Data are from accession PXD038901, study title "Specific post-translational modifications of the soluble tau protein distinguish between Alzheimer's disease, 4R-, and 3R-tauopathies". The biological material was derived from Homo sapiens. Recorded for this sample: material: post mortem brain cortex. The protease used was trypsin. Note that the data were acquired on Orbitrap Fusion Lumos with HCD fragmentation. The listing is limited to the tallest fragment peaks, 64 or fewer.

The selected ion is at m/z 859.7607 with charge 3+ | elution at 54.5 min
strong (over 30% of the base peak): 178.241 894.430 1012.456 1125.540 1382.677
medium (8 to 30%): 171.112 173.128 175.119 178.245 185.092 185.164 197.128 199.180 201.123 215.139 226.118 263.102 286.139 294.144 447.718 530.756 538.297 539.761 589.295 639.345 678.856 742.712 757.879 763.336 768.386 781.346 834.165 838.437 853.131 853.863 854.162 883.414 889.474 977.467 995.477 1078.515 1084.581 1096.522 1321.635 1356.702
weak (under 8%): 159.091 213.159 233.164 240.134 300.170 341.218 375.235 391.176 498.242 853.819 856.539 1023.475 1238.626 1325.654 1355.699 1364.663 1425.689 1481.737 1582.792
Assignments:
- 173.128: internal SL-CO
- 175.119: y1
- 197.128: internal LT-H2O
- 201.123: internal SL
- 215.139: internal LT
- 375.235: y3
- 391.176: b7^2
- 447.718: b8^2
- 498.242: b9^2
- 538.297: y4
- 539.761: b10-H2O^2
- 589.295: b11-H2O^2
- 639.345: y5
- 763.336: b7-H2O
- 768.386: y6
- 781.346: b7
- 883.414: y7
- 894.430: b8
- 977.467: b9-H2O
- 995.477: b9
- 1012.456: y8
- 1078.515: b10-H2O
- 1096.522: b10
- 1125.540: y9
- 1238.626: y10
- 1321.635: b13-H2O
- 1325.654: y11
- 1364.663: y12-H2O
- 1382.677: y12
- 1481.737: y13
- 1582.792: y14
Shortlist:
* HNVDDSLLTTVGSLLEDETYTVR | 99%
Molecular formula: C110H177N29O42 | Precursor error: -0.1 ppm | Intensity explained: 56% | Bond coverage: 15 of 22 | Protein: Receptor-type tyrosine-protein phosphatase S (PTPRS, Q13332) | Location: 478-500